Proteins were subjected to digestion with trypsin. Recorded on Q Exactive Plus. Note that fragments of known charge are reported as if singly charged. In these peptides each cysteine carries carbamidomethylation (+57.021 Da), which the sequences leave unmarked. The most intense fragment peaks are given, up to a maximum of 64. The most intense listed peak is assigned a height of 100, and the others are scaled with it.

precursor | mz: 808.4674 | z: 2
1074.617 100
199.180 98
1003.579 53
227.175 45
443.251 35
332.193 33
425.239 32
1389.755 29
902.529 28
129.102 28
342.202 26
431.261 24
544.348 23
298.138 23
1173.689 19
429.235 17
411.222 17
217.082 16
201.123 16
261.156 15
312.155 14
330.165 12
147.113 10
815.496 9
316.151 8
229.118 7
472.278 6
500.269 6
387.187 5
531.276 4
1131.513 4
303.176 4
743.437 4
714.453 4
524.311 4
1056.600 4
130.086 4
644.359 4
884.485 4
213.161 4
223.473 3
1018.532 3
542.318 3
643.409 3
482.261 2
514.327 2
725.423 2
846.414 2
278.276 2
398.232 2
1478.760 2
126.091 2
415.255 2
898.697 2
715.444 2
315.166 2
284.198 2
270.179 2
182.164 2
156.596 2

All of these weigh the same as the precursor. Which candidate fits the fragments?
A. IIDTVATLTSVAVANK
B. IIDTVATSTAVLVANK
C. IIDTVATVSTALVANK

B. Count of matched b and y ions: 13 for A, 17 for B and 14 for C.

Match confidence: 0.99
Matched peaks:
147.113 → y1 +K
261.156 → y2 +N
332.193 → y3 +A
431.261 → y4 +V
544.348 → y5 +L
643.409 → y6 +V
714.453 → y7 +A
815.496 → y8 +T
902.529 → y9 +S
1003.579 → y10 +T
1074.617 → y11 +A
1173.689 → y12 +V
1389.755 → y14 +DT
227.175 → b2 +II
342.202 → b3 +D
443.251 → b4 +T
542.318 → b5 +V
129.102 → y1-H2O
130.086 → y1-NH3
315.166 → y3-NH3
1056.600 → y11-H2O
425.239 → b4-H2O
524.311 → b5-H2O
199.180 → a2
415.255 → a4
201.123 → int TV
213.161 → int VL
217.082 → int DT
229.118 → int ID
284.198 → int AVL
298.138 → int DTV-H2O
312.155 → int IDT-H2O
316.151 → int DTV
330.165 → int IDT
387.187 → int DTVA
429.235 → int IDTV